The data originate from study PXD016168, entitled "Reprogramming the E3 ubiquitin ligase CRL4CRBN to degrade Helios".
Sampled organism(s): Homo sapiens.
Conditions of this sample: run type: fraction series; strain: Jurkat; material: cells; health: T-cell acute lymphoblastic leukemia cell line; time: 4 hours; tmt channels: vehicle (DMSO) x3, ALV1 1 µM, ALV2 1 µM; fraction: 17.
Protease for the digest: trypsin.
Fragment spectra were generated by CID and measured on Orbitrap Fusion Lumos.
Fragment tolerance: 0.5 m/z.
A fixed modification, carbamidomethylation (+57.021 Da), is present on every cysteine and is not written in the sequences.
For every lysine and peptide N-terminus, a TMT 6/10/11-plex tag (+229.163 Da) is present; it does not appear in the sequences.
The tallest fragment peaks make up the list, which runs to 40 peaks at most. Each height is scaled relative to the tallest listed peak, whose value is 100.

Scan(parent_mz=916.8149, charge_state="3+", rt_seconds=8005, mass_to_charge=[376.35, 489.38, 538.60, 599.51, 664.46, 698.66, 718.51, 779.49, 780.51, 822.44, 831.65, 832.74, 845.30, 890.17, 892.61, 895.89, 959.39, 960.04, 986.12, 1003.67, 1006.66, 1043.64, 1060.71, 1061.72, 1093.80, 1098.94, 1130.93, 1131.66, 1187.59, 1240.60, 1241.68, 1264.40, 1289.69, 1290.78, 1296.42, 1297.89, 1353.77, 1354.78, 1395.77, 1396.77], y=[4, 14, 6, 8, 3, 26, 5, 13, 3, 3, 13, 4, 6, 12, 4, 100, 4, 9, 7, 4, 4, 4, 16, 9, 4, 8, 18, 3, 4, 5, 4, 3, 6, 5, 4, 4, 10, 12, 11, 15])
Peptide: GYLTDLNSM[Oxidation]IPTHGGDINDIK
How sure: 99%
Mods: oxidation on M9 | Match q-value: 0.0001 | From protein: Pre-mRNA-processing factor 6 (PRPF6, O94906) | Taxon: Homo sapiens | Precursor neutral mass: 2747.423 Da
Ions assigned: 376.35 [y1+], 489.38 [y2+], 599.51 [y9++], 664.46 [b4+], 698.66 [y11++], 718.51 [y4+], 779.49 [b5+], 780.51 [b5+ iso1], 831.65 [y5+], 832.74 [y5+ iso1], 892.61 [b6+], 959.39 [b16++], 1003.67 [y7+], 1006.66 [b7+], 1060.71 [y8+], 1061.72 [y8+ iso1], 1130.93 [b19++], 1240.60 [b9+], 1241.68 [b9+ iso1], 1353.77 [b10+], 1395.77 [y11+]